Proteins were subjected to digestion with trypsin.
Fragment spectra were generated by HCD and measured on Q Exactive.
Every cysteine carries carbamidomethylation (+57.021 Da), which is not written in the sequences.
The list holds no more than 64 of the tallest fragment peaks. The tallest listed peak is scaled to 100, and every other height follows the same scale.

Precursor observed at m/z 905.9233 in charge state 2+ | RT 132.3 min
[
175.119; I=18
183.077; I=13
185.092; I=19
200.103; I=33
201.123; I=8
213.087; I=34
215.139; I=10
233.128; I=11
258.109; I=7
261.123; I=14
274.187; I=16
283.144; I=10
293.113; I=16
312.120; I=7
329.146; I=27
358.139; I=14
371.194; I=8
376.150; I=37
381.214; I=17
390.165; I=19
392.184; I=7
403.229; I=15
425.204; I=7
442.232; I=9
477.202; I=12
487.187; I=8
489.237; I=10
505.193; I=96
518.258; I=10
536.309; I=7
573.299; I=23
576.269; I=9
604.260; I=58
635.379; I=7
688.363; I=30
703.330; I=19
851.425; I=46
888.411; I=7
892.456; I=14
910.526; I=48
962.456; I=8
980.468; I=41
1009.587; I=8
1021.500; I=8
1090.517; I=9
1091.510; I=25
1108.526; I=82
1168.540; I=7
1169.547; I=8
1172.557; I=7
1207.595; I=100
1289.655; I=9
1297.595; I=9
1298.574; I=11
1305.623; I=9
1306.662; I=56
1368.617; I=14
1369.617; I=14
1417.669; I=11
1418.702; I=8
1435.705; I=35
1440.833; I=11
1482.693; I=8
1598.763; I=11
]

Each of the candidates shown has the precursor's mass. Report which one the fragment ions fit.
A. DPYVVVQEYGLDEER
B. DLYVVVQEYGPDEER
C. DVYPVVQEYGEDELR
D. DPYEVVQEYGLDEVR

Option D.

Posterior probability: 90%
What each peak is: y1 175.12 | a2 185.09 | b2 213.09 | int. PY-CO 233.13 | int. QE 258.11 | int. PY 261.12 | y2 274.19 | int. YE 293.11 | b3-H2O 358.14 | b3 376.15 | int. PYE 390.17 | int. YEV 392.18 | y3 403.23 | b4-H2O 487.19 | int. PYEV 489.24 | b4 505.19 | y4 518.26 | a5 576.27 | b5 604.26 | y6 688.36 | b6 703.33 | y7 851.43 | y8-H2O 962.46 | y8 980.47 | y9-H2O 1090.52 | y9-NH3 1091.51 | y9 1108.53 | y10 1207.60 | y11 1306.66 | y12 1435.71 | y13 1598.76